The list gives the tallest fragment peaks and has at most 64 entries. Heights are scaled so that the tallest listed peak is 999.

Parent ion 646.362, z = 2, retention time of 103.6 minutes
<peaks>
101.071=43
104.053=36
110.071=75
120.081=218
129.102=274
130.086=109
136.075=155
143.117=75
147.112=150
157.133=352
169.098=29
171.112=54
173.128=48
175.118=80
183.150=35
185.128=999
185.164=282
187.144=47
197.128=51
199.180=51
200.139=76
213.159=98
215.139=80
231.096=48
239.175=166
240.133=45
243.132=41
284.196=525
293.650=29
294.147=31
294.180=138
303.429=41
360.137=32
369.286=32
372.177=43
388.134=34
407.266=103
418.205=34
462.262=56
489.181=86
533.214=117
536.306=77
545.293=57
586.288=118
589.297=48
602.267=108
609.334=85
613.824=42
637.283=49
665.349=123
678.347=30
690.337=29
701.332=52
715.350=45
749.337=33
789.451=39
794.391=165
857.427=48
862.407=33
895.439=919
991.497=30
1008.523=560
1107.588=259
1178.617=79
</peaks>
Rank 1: LAVITEEELFK
Posterior probability: 99%
PTMs: none | Explained intensity: 76% | Backbone bonds with an ion: 10 of 10 | Species: Bacillus atrophaeus | Neutral mass: 1290.709 Da
Assigned peaks:
120.081  imm(F)
129.102  y1-H2O
130.086  y1-NH3
143.117  int. AV-CO
147.112  y1
157.133  a2
171.112  int. AV
185.128  b2
185.164  int. VI-CO
187.144  int. IT-CO
197.128  int. IT-H2O
213.159  int. VI
215.139  int. IT
231.096  int. TE
243.132  int. EL
284.196  b3
294.180  y2
360.137  int. TEE
372.177  int. EEL
388.134  int. EEE
407.266  y3
489.181  int. TEEE
536.306  y4
545.293  y9-H2O²⁺
665.349  y5
794.391  y6
895.439  y7
991.497  y8-NH3
1008.523  y8
1107.588  y9
1178.617  y10

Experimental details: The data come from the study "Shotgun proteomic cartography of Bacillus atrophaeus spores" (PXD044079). The biological source of the sample is Bacillus atrophaeus ATCC 9372. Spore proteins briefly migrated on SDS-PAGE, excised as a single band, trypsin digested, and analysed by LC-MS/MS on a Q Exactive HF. Peptides were generated by digestion with trypsin. Measured on Q Exactive HF.